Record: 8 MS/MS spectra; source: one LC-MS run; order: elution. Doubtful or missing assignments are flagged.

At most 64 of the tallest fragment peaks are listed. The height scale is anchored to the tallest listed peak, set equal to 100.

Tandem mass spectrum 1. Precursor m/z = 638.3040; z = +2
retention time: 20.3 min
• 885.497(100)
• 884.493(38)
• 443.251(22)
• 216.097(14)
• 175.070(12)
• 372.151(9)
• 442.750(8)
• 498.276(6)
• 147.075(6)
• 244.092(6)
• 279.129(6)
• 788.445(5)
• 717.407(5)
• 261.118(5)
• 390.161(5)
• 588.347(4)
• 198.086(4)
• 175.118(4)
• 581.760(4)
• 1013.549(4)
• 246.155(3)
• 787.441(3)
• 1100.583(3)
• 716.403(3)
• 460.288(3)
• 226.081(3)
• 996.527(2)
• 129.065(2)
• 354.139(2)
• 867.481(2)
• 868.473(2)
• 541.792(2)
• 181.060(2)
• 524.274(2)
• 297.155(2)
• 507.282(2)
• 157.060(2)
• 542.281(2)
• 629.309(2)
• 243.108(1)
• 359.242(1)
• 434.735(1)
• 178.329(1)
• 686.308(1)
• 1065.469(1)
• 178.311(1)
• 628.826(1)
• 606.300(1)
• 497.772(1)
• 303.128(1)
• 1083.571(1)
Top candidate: no reliable match
Part of the spectrum fits: SSSQPAQQTLAR, 2+, precursor 637.33. Ions: b2 175.070, y1 175.118, y2 246.155, y3 359.242, b4 390.161, y4 460.288, y5 588.347, b7 686.308, y6 716.403, y7 787.441, y8 884.493

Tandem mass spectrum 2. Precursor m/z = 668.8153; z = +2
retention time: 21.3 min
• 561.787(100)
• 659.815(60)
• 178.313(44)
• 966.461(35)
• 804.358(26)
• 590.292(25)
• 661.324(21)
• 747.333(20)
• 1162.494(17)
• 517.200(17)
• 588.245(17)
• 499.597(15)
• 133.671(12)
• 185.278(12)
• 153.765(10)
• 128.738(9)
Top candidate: [+42.0106]-GDRYAAAGPSSSR (0.95)
Formula: C54H85N19O21; Precursor mass error: -0.5 ppm; Bonds covered: 6 of 12
Ions assigned:
- b4-NH3, 517.200
- y11++, 561.787
- b5-NH3, 588.245
- y6, 590.292
- precursor-H2O++, 659.815
- y7, 661.324
- b7, 747.333
- b8, 804.358
- y10, 966.461
- b12, 1162.494

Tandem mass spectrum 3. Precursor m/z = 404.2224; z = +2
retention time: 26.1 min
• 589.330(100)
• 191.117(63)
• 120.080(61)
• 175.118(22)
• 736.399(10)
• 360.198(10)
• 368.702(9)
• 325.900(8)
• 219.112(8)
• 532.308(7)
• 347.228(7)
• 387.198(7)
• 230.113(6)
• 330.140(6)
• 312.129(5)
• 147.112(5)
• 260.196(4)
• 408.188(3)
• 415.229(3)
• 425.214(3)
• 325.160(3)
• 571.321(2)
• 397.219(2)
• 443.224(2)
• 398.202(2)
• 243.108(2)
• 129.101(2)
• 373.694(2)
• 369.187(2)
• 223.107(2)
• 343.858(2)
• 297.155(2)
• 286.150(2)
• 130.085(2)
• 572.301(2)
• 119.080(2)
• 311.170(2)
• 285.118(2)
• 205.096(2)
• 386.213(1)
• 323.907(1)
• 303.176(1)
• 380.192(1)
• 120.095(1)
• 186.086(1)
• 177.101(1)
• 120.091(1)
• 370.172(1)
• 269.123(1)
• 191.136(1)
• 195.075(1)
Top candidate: AFGGQSLK (0.90)
Formula: C36H58N10O11; Precursor mass error: +2.0 ppm; Bonds covered: 6 of 7
Ions assigned:
- F immonium, 120.080
- y1-H2O, 129.101
- y1-NH3, 130.085
- y1, 147.112
- int(FG-CO), 177.101
- int(GQ), 186.086
- a2, 191.117
- int(FG), 205.096
- b2, 219.112
- int(GGQ), 243.108
- y2, 260.196
- int(GGQS), 330.140
- y3, 347.228
- y7++, 368.702
- y5, 532.308
- y6-H2O, 571.321
- y6-NH3, 572.301
- y6, 589.330
- y7, 736.399

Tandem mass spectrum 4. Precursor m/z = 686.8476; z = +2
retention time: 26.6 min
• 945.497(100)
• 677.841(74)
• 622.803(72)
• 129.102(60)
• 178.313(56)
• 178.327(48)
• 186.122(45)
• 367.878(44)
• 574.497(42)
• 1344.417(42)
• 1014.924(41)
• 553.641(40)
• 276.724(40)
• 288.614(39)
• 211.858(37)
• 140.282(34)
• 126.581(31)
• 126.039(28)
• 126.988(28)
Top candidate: unassigned

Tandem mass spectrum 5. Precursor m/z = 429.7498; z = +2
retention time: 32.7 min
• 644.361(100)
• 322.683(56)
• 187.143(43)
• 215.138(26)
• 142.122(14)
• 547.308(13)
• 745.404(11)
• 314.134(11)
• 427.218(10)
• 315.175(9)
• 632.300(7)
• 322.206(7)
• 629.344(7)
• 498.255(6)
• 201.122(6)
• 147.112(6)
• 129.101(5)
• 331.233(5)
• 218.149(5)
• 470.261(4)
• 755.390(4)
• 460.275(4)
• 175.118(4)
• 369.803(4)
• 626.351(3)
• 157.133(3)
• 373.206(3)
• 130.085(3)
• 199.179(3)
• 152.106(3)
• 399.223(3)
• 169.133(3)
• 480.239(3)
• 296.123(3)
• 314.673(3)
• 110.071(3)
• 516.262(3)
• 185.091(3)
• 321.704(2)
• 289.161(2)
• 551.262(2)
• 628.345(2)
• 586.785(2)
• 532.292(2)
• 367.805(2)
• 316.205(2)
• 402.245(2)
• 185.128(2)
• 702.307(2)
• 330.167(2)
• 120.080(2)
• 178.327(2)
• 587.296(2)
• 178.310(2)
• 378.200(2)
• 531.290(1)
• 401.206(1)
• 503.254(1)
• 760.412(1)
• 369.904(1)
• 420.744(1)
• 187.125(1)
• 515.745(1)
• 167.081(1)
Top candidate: ITPSELAK (0.95)
Formula: C38H67N9O13; Precursor mass error: -0.9 ppm; Bonds covered: 7 of 7
Ions assigned:
- y1-H2O, 129.101
- y1-NH3, 130.085
- y1, 147.112
- int(LA-CO), 157.133
- int(PS-H2O), 167.081
- int(PS), 185.091
- int(LA), 185.128
- a2, 187.143
- y2-NH3, 201.122
- b2, 215.138
- y2, 218.149
- int(PSE-H2O), 296.123
- int(PSE), 314.134
- y6++, 322.683
- int(SEL), 330.167
- y3, 331.233
- y7++, 373.206
- b4, 399.223
- precursor-H2O++, 420.744
- int(PSEL), 427.218
- y4, 460.275
- int(PSELA), 498.255
- y5, 547.308
- y6-H2O, 626.351
- y6, 644.361
- y7, 745.404

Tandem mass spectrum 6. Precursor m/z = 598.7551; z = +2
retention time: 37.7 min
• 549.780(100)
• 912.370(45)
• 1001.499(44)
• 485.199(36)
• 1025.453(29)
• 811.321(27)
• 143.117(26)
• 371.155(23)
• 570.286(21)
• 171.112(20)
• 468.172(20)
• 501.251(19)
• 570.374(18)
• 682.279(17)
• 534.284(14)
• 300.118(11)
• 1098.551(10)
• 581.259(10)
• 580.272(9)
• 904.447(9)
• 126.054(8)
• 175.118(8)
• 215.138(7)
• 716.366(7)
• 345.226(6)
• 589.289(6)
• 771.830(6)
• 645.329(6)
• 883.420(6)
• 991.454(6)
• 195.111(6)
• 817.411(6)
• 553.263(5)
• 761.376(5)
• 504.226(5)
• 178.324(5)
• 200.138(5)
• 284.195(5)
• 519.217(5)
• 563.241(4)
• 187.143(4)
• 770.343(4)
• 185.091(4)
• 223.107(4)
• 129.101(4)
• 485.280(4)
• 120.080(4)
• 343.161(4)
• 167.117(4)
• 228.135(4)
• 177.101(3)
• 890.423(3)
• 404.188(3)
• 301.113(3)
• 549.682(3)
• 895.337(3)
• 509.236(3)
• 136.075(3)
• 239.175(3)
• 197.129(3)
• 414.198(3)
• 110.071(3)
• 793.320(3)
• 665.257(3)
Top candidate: none found

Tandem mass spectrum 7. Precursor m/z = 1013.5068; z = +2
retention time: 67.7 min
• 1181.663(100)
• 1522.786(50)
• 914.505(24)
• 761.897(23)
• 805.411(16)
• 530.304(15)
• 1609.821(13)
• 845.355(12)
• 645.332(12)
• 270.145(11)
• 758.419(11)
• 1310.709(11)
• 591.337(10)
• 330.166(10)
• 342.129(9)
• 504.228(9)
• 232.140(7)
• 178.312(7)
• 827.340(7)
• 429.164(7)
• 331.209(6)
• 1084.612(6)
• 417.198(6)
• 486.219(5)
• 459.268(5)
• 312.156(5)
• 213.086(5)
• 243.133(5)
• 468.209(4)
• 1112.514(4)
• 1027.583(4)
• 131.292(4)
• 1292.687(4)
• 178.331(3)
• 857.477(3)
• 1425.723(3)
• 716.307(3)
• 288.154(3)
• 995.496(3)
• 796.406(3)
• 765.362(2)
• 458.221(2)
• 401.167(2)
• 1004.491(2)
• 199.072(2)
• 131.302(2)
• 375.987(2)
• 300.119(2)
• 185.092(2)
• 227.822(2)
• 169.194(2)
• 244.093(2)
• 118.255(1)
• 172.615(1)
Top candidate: no confident match

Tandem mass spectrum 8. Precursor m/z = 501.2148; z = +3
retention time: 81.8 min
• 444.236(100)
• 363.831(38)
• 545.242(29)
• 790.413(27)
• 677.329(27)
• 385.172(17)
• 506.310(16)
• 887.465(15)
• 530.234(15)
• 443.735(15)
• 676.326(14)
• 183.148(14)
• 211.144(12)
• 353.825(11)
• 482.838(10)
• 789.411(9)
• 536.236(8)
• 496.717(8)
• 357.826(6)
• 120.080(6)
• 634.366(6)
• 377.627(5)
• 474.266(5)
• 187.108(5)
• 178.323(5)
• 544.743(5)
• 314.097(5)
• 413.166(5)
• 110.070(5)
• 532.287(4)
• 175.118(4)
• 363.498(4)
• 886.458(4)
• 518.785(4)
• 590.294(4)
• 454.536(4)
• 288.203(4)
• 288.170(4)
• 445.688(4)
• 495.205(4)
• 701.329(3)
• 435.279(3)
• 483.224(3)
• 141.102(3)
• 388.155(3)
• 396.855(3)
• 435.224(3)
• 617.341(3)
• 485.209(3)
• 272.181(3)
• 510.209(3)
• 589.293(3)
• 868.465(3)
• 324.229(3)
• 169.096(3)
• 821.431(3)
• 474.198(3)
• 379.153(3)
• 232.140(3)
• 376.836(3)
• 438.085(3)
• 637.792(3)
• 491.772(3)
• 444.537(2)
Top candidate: no reliable match

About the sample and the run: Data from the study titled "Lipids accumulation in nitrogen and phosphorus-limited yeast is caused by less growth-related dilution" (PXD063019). The study covers Yarrowia lipolytica and Rhodotorula toruloides. Sample conditions: strain: IFO0880; material: cells; method: label-free data-dependent acquisition, Orbitrap Fusion Lumos. The peptides result from digestion with trypsin. These are HCD spectra.